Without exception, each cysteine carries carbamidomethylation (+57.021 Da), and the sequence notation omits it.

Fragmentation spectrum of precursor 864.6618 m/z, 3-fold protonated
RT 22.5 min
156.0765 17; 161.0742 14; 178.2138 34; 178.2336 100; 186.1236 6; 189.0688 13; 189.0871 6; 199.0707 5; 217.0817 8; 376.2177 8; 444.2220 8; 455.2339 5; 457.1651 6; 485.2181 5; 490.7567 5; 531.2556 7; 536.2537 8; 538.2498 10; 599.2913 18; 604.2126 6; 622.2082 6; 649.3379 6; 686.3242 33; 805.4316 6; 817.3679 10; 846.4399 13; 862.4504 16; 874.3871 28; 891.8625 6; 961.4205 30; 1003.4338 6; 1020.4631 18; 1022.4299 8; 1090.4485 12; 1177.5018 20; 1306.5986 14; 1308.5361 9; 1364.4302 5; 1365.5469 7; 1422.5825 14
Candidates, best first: {"GMSGSEGGM(+15.99)SGSEGGMSESGMSGSGGGKH": "70%", "GM(+15.99)SGSEGGMSGSEGGMSESGMSGSGGGKH": "25%"}
Explained peaks (top candidate): 156.0765 -> y1; 161.0742 -> a2; 186.1236 -> internal-GK; 189.0688 -> b2; 189.0871 -> internal-SE-CO; 199.0707 -> internal-SE-H2O; 217.0817 -> internal-SE; 455.2339 -> y5; 599.2913 -> y7; 686.3242 -> y8; 817.3679 -> y9; 874.3871 -> y10; 891.8625 -> y20²⁺; 961.4205 -> y11; 1090.4485 -> y12; 1177.5018 -> y13; 1308.5361 -> y14; 1365.5469 -> y15; 1422.5825 -> y16

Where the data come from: Taxon: Arabidopsis thaliana. The peptides result from digestion with trypsin. Fragmentation was carried out by HCD.